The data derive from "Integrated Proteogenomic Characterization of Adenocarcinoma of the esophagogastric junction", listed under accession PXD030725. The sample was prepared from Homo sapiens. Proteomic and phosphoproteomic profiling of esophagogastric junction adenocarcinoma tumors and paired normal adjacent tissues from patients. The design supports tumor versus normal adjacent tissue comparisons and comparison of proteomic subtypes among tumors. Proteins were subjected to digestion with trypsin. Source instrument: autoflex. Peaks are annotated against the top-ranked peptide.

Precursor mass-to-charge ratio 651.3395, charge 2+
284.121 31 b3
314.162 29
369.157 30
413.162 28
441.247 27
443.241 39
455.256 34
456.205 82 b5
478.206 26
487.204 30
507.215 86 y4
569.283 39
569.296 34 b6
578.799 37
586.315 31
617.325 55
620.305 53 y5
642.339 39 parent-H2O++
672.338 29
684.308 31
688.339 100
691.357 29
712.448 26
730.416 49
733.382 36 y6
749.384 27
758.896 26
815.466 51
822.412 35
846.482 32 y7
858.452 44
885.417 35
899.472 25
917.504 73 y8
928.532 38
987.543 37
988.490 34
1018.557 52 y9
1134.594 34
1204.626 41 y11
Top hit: PADTALLLDNMK (prob. 99%)
Modified residues: none
Precursor error: -4.0 ppm
Protein match: Anterior gradient protein 2 homolog (AGR2, O95994)
Position in protein: 154-165
Taxon: Homo sapiens
Cleavage: one end was not made by the enzyme
Order not fixed by the main ion series: A2-D3, D9-K12